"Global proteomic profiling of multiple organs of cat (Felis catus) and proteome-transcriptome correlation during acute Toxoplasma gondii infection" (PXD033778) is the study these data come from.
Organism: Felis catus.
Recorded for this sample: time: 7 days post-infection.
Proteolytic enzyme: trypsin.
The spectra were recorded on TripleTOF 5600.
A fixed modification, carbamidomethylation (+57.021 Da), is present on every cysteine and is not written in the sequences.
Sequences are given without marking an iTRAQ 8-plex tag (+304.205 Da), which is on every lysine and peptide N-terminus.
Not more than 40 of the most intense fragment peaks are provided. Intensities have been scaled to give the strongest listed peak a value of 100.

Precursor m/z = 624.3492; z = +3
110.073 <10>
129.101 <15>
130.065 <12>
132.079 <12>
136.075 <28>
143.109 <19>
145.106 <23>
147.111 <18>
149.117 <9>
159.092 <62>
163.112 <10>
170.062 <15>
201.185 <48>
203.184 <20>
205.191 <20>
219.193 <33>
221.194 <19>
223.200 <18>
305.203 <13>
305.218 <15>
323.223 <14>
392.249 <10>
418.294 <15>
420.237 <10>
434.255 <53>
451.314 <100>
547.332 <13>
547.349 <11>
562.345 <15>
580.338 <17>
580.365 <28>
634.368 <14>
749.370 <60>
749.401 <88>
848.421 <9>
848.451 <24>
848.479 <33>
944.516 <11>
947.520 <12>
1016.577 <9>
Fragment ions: y1 at 451.314, y2 at 580.365, b1 at 434.255, b2 at 547.332, b3 at 634.368, b4 at 749.401, b5 at 848.479, b6 at 947.520, y2-H2O at 562.345, imm W at 159.092
Hits:
  ELSDVVSAWEK (0.99)
Modified residues: only the fixed ones | Chemical formula: C70[13C]14H135N19[15N]2O26 | Monoisotopic mass: 1870.0298 Da | Mass error: -2.1 ppm | Explained intensity: 43% | Bonds covered: 8 of 10 | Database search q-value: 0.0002 | Precursor neutral mass: 1870.026 Da | Order taken from the database: S7-W9